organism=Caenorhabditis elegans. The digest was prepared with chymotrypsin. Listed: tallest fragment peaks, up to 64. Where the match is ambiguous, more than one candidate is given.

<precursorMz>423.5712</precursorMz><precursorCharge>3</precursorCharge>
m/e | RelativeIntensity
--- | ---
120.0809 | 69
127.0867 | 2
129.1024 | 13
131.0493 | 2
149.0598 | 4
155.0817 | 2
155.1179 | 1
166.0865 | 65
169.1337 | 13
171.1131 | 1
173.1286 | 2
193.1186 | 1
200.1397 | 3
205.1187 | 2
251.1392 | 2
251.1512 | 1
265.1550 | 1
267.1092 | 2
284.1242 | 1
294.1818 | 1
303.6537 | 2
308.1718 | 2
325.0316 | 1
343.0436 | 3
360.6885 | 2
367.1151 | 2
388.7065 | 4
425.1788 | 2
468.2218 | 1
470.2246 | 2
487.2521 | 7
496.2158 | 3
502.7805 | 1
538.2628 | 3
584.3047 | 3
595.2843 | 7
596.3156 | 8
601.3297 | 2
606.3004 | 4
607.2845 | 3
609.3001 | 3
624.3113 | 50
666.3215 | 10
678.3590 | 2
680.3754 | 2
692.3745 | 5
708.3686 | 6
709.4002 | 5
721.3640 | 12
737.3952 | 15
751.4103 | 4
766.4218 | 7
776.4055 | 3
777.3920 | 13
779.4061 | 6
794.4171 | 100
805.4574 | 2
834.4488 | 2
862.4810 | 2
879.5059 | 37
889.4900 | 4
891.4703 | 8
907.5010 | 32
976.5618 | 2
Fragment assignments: 166.0865 = y1 +F, 265.1550 = y2 +V, 200.1397 = b2 +KA, 487.2521 = b5 +GTE, 624.3113 = b6 +H, 737.3952 = b7 +L, 794.4171 = b8 +G, 907.5010 = b9 +L, 502.7805 = b10(2+) +P, 120.0809 = b3-H2O(2+), 470.2246 = b5-NH3, 606.3004 = b6-H2O, 607.2845 = b6-NH3, 303.6537 = b6-H2O(2+), 360.6885 = b7-NH3(2+), 776.4055 = b8-H2O, 777.3920 = b8-NH3, 388.7065 = b8-H2O(2+), 889.4900 = b9-H2O, 596.3156 = a6, 709.4002 = a7, 766.4218 = a8, 879.5059 = a9, 171.1131 = internal-LG, 251.1512 = internal-HL, 267.1092 = internal-EH, 308.1718 = internal-HLG, 425.1788 = internal-GTEH
Likeliest peptide: KAGTEHLGLPVF, very strong
Modified residues: none
Elemental formula: C59H93N15O16
Calculated monoisotopic mass: 1267.6925 Da
Precursor mass error: -0.6 ppm
Bonds covered: 8 of 11
Protein match: Succinate--CoA ligase [ADP/GDP-forming] subunit alpha, mitochondrial (sucl-1, P53596)
Residues: 68-79
Taxon: Caenorhabditis elegans
Measured neutral mass: 1267.692 Da
Specificity: one end was not made by the enzyme
Order not shown by the fragments: K1-A2, G3-E5